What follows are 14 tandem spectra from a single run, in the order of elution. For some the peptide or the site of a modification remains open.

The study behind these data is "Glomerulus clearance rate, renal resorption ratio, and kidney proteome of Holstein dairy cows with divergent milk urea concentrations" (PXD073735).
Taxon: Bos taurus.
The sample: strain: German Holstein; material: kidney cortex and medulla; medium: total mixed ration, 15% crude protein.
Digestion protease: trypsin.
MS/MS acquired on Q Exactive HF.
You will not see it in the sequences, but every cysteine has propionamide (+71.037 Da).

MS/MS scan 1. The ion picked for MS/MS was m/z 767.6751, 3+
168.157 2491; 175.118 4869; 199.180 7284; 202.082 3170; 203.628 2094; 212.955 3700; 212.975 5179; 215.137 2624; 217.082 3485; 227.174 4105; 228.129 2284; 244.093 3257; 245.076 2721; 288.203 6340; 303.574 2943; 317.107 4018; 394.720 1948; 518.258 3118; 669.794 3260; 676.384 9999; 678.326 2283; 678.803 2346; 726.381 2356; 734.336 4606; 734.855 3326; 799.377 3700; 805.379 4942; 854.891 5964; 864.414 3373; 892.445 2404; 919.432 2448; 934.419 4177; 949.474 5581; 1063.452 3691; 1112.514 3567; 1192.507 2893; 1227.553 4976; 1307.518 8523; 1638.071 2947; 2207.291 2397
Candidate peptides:
#1 SGGDEQQELQDYGSEPFEKR as its M+2 isotope, fairly high
What each peak is: {"175.118": "y1", "202.082": "b3", "317.107": "b4", "669.794": "y11-17(2+)", "676.384": "y5", "678.326": "y11(2+)", "734.855": "y12(2+)", "799.377": "y13(2+)", "854.891": "y14-17(2+)", "892.445": "y7", "949.474": "y8", "1227.553": "y10"}

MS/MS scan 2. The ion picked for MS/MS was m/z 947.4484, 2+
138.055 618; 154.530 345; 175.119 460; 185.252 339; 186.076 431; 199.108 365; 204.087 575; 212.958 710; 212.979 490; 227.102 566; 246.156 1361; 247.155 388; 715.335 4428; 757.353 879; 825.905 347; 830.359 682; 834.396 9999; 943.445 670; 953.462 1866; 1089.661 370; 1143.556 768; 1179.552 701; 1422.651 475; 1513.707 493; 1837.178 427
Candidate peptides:
#1 PEPGPGSESILDPEQDAR, fairly high
What each peak is: {"175.119": "y1", "199.108": "a2", "227.102": "b2", "246.156": "y2", "715.335": "y6", "757.353": "y14(2+)", "830.359": "y7", "834.396": "y16(2+)", "943.445": "y8", "1143.556": "y10", "1179.552": "b12", "1513.707": "y14"}

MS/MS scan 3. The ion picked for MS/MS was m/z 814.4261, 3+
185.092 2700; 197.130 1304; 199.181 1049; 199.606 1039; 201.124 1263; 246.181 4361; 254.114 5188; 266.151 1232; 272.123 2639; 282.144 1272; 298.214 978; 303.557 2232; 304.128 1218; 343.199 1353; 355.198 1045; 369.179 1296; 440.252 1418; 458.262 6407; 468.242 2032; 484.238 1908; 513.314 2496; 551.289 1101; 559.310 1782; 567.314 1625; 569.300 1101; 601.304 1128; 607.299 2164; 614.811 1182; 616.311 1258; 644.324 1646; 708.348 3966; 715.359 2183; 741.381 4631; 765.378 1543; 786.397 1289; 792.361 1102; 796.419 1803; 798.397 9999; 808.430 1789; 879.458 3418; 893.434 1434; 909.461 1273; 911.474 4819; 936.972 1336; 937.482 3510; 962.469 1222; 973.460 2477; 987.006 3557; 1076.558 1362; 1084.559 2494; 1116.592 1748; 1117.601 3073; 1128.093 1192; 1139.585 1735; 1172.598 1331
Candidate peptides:
#1 GPVDVVVGDTDYRGFAVLYLER as its M+1 isotope, low
What each peak is: {"282.144": "y4-17(2+)", "369.179": "b4", "440.252": "a5", "468.242": "b5", "567.314": "b6", "937.482": "y16(2+)", "987.006": "y17(2+)"}

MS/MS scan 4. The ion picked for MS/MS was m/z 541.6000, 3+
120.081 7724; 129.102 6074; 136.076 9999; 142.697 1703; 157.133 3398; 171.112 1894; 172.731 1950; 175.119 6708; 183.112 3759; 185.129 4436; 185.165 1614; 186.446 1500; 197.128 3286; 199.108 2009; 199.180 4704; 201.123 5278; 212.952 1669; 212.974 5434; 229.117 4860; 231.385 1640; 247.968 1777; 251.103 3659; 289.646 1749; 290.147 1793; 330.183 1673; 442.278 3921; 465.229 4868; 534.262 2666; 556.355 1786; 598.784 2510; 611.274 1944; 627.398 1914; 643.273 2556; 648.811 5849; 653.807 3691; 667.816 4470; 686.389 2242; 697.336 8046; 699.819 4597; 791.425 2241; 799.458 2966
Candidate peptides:
#1 LDPTGAFEKEMIDR as its M+1 isotope, medium
What each peak is: {"120.081": "F immonium", "175.119": "y1", "201.123": "a2", "229.117": "b2", "290.147": "y2", "465.229": "y12(3+)", "534.262": "y4", "648.811": "y11(2+)", "697.336": "y12(2+)"}

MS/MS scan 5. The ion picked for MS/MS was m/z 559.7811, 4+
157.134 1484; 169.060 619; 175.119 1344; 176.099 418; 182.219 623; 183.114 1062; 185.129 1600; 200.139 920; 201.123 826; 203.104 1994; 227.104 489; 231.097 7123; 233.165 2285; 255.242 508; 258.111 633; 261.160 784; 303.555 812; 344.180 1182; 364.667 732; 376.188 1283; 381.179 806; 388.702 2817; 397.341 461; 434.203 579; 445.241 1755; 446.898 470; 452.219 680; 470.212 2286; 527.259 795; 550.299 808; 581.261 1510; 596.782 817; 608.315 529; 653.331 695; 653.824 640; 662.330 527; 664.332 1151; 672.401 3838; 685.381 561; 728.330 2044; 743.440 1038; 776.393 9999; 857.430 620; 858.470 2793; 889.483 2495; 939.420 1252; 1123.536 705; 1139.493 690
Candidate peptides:
#1 LAPRPQSEEDLSALFEASM(+15.99)K as its M+1 isotope, fairly high
What each peak is: {"157.134": "a2", "185.129": "b2", "364.667": "y6(2+)", "381.179": "y3", "434.203": "y4-18", "452.219": "y4", "581.261": "y5", "653.331": "b12-18(2+)", "653.824": "b12-17(2+)", "662.330": "b12(2+)", "664.332": "y6-64", "728.330": "y6", "1123.536": "b10"}

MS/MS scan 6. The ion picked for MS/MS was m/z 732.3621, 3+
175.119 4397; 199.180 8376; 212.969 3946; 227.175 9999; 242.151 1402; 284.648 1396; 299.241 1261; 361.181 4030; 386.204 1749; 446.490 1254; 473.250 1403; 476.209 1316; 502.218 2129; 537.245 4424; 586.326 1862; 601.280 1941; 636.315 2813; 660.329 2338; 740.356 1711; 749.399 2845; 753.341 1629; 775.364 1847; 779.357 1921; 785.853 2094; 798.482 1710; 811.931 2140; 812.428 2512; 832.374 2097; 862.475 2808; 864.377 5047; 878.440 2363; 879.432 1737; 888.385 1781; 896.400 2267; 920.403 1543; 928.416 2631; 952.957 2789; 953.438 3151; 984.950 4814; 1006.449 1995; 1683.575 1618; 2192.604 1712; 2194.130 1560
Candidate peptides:
#1 ILLQGTPVAQM(+15.99)TEDAIDGER + a sodium ion in place of a proton (+21.982 Da) (site open), low
What each peak is: {"175.119": "y1", "199.180": "a2", "227.175": "b2", "361.181": "y3", "476.209": "y4", "660.329": "y6", "775.364": "y7", "832.374": "y16-64(2+)", "864.377": "y16(2+)", "928.416": "y17(2+)", "984.950": "y18(2+)"}

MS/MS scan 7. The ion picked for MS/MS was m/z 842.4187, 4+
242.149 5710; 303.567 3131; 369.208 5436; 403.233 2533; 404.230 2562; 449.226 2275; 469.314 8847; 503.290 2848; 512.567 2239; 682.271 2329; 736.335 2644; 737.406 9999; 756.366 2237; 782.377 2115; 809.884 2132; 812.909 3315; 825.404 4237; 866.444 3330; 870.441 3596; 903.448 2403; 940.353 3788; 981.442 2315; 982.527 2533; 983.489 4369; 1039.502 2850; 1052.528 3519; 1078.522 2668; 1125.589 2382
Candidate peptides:
#1 LQSQM(+15.99)SGQQLVDQSHVVLSTMWEPHVTQR as its M+1 isotope, very low
#2 LQSQMSGQQLVDQSHVVLSTM(+15.99)WEPHVTQR as its M+1 isotope, very low
What each peak is under the best match: {"242.149": "b2", "369.208": "y6(2+)", "404.230": "y3", "503.290": "y4", "737.406": "y6", "866.444": "y7", "1052.528": "y8"}

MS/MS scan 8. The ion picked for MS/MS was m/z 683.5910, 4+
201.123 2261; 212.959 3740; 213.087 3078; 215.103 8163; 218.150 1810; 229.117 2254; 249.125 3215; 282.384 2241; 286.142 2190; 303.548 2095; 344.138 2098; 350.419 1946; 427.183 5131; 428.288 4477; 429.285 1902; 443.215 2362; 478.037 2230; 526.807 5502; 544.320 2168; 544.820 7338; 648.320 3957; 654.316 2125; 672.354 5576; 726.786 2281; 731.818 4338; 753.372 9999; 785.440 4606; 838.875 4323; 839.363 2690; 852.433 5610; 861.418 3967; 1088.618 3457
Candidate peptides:
#1 SPEELAQKYDDGEVDAVVLEDPLAK as its M+1 isotope, fairly high
What each peak is: {"201.123": "y2-17", "218.150": "y2", "286.142": "a3", "428.288": "y4", "443.215": "int EELA", "672.354": "y6", "731.818": "b13(2+)", "785.440": "y7", "838.875": "b15(2+)"}

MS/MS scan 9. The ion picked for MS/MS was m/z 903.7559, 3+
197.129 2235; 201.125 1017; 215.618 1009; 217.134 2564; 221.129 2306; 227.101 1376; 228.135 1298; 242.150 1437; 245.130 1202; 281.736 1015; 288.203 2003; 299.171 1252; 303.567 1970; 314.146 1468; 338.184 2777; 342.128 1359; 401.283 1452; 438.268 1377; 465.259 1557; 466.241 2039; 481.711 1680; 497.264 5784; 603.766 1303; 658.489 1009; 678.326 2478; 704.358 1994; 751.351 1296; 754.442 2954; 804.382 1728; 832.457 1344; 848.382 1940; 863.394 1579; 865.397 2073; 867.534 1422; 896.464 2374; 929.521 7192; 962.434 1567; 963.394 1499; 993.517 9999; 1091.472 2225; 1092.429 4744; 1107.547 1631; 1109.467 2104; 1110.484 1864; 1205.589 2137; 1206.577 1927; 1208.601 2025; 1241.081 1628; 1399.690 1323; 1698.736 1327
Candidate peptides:
#1 QWGHNELDEPFFTNPGM(+15.99)YQIIR as its M+1 isotope, fairly high
What each peak is: {"217.134": "int PF-28", "227.101": "int EP", "242.150": "int QI", "245.130": "int PF", "288.203": "y2", "342.128": "int DEP", "401.283": "y3", "481.711": "b8-18(2+)", "497.264": "y8(2+)", "603.766": "b10(2+)", "848.382": "b7-17", "865.397": "b7", "896.464": "y7", "929.521": "y8-64", "963.394": "b8-17", "993.517": "y8", "1091.472": "b9-18", "1092.429": "b9-17", "1107.547": "y9", "1109.467": "b9", "1208.601": "y10", "1698.736": "b14-17"}

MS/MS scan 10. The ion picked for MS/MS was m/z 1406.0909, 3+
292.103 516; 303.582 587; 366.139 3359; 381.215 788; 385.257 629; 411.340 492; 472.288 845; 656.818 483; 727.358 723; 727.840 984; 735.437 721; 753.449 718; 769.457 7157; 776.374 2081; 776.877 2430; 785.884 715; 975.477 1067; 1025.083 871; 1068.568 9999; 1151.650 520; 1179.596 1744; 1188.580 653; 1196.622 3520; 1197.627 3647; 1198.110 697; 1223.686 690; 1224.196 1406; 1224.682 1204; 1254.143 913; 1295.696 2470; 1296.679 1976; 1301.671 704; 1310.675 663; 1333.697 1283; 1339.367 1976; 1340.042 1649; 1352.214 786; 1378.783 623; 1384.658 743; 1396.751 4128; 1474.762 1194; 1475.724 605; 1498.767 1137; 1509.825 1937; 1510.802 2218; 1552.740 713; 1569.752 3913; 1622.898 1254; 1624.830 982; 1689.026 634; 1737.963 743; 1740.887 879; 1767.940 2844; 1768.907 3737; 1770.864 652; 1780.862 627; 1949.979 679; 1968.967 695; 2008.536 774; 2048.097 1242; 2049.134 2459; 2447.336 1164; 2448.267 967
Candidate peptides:
#1 VVPPPQLDRESYEASVPISTPAGSLLLTVQPSDPLSSPLR as its M+3 isotope, fairly high
#2 VVPPPQ(+0.98)LDRESYEASVPISTPAGSLLLTVQPSDPLSSPLR as its M+2 isotope, very low
What each peak is under the best match: {"385.257": "y3", "472.288": "y4", "769.457": "y7", "1068.568": "y10", "1179.596": "y11-17", "1196.622": "y11", "1197.627": "y11 iso1", "1223.686": "y24(2+)", "1224.196": "y24(2+) iso1", "1295.696": "y12", "1396.751": "y13", "1509.825": "y14", "1622.898": "y15"}

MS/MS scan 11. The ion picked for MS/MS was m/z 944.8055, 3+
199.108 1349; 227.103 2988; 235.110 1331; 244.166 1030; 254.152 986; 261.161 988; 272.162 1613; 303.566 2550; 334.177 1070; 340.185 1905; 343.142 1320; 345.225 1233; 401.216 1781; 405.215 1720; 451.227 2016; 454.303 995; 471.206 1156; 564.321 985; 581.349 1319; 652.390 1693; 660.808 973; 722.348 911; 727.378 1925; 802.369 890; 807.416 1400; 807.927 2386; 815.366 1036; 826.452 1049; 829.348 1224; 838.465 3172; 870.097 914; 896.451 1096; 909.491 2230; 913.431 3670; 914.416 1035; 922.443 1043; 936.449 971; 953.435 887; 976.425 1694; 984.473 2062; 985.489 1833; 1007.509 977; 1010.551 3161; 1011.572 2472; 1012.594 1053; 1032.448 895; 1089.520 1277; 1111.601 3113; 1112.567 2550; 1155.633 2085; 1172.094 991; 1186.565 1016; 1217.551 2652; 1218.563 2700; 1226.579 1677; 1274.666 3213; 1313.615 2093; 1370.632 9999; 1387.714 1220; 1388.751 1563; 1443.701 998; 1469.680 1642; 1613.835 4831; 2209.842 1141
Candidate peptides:
#1 CPAQTAADFLQPELYTTAWAHVAVR as its M+2 isotope, high
What each peak is: {"340.185": "int PEL", "343.142": "b3", "345.225": "y3", "471.206": "b4", "564.321": "y5-17", "581.349": "y5", "652.390": "y6", "807.416": "y14(2+)", "829.348": "b8", "838.465": "y7", "909.491": "y8", "976.425": "b9", "1010.551": "y9", "1089.520": "b10", "1111.601": "y10", "1172.094": "y21-17(2+)", "1217.551": "b11", "1218.563": "b11 iso1", "1274.666": "y11", "1613.835": "y14"}

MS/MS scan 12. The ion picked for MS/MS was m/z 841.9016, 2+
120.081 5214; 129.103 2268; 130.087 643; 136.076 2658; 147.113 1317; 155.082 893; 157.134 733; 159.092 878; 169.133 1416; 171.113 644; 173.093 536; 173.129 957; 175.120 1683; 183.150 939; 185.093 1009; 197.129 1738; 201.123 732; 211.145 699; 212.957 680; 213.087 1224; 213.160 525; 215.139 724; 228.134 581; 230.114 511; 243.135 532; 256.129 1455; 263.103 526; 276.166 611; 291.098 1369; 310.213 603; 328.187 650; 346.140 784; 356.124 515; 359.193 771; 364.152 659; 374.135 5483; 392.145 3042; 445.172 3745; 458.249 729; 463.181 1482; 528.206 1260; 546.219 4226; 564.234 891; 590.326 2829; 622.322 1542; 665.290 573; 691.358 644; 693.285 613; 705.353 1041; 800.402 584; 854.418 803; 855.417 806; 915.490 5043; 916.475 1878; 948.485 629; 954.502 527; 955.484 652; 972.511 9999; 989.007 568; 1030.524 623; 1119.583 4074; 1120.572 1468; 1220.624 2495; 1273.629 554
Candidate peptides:
#1 (+27.99)-DFTATFGPLDSLNTR, fairly high
What each peak is: {"120.081": "F immonium", "155.082": "int GP", "173.093": "int TA", "173.129": "int SL-28", "175.120": "y1", "183.150": "int PL-28", "201.123": "int SL", "211.145": "int PL", "228.134": "int LN", "263.103": "a2", "276.166": "y2", "291.098": "b2", "364.152": "a3", "374.135": "b3-18", "392.145": "b3", "445.172": "b4-18", "458.249": "y8(2+)", "463.181": "b4", "546.219": "b5-18", "564.234": "b5", "590.326": "y5", "693.285": "b6-18", "705.353": "y6", "915.490": "y8", "954.502": "y9-18", "955.484": "y9-17", "972.511": "y9", "1119.583": "y10", "1220.624": "y11"}

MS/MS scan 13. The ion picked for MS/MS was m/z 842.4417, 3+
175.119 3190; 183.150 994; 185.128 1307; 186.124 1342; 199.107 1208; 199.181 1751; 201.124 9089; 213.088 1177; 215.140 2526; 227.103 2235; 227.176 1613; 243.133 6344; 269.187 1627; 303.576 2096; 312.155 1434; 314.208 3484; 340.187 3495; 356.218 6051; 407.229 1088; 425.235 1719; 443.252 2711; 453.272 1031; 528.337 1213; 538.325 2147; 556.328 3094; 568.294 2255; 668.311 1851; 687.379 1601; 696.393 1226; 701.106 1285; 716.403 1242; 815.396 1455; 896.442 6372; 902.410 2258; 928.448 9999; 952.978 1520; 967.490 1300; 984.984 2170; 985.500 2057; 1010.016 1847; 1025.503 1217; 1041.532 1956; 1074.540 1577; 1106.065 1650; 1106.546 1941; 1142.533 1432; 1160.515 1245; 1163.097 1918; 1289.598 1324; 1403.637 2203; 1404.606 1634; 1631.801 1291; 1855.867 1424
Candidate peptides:
#1 SLLELIPELIDKEEAYSCLM(+15.99)K as its M+1 isotope, high
What each peak is: {"199.107": "int PE-28", "199.181": "int LL-28", "201.124": "b2", "215.140": "int LE-28", "227.103": "int PE", "227.176": "int LL", "243.133": "int LE", "314.208": "b3", "340.187": "int IPE", "356.218": "int LLE", "407.229": "y3", "425.235": "b4-18", "443.252": "b4", "453.272": "int ELIP", "528.337": "a5", "538.325": "b5-18", "556.328": "b5", "568.294": "int PELID", "668.311": "y5", "696.393": "int PELIDK", "815.396": "y13(2+)", "896.442": "y15-64(2+)", "902.410": "y7", "928.448": "y15(2+)", "984.984": "y16(2+)", "1041.532": "y17(2+)", "1106.065": "y18(2+)", "1160.515": "y9", "1403.637": "y11", "1855.867": "y15"}

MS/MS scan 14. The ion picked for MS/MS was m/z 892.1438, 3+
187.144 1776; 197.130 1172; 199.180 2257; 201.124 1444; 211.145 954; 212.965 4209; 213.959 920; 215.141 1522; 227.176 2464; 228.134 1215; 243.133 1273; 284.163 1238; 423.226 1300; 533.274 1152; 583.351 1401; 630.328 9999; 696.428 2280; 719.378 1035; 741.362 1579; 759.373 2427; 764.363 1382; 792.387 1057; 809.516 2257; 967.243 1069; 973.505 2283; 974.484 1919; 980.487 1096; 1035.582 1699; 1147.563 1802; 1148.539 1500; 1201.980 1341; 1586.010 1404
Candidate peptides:
#1 LLLAGVEIPEPVFFCTIEPPSMAK as its M+2 isotope, fairly high
What each peak is: {"187.144": "int TI-28", "197.130": "int PV", "199.180": "a2", "201.124": "y2-17", "211.145": "int IP", "215.141": "int TI", "227.176": "b2", "228.134": "int AGV", "243.133": "int EI", "423.226": "int PEPV", "533.274": "y5", "630.328": "y6", "696.428": "b7", "741.362": "y7-18", "759.373": "y7", "809.516": "b8", "973.505": "y9", "980.487": "y17-17(2+)", "1147.563": "y10"}